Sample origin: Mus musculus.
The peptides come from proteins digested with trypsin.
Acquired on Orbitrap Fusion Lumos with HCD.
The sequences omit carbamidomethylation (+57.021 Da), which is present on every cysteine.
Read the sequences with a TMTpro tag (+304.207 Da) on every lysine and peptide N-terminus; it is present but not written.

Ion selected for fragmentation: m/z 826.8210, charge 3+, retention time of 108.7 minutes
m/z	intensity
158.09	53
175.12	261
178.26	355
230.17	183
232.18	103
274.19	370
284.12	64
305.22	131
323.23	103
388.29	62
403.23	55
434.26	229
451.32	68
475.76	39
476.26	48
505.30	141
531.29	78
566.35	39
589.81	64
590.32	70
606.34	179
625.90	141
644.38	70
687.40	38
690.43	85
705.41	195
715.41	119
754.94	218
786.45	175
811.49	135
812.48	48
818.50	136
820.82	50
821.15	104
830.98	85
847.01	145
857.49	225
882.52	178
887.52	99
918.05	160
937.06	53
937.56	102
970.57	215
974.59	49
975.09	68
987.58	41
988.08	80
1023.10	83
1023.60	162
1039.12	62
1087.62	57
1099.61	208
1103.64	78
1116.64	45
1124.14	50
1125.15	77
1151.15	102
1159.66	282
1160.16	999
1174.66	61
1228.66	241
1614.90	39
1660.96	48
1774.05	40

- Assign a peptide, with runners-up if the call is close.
  EATVLKEELAAALQEVR
Match confidence: 0.99
Next best: none close

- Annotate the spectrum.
  175.12,y1 +R
274.19,y2 +V
403.23,y3 +E
531.29,y4 +Q
644.38,y5 +L
715.41,y6 +A
786.45,y7 +A
857.49,y8 +A
970.57,y9 +L
1099.61,y10 +E
1228.66,y11 +E
1660.96,y12 +K
830.98,y12(2+)
1774.05,y13 +L
887.52,y13(2+)
937.06,y14(2+) +V
987.58,y15(2+) +T
1023.10,y16(2+) +A
434.26,b1 +E
505.30,b2 +A
606.34,b3 +T
705.41,b4 +V
818.50,b5 +L
625.90,b6(2+) +K
690.43,b7(2+) +E
754.94,b8(2+) +E
811.49,b9(2+) +L
847.01,b10(2+) +A
882.52,b11(2+) +A
918.05,b12(2+) +A
974.59,b13(2+) +L
158.09,y1-17
687.40,b4-18
820.82,p-18(3+)
821.15,p-17(3+)
305.22,tag ion
937.56,y14(2+) 13C
975.09,b13(2+) 13C
988.08,y15(2+) 13C
1023.60,y16(2+) 13C

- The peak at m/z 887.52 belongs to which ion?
  The peak at m/z 887.52 comes from y13(2+), that is, the last 13 residues (LKEELAAALQEVR), charge 2+.

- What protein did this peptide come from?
  Catenin alpha-3 (Ctnna3, Q65CL1), residues 79 to 95.

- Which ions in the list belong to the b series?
  b1, b2, b3, b4, b5, b6, b7, b8, b9, b10, b11, b12 and b13.

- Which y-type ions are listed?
  y1, y2, y3, y4, y5, y6, y7, y8, y9, y10, y11, y12, y13, y14, y15 and y16.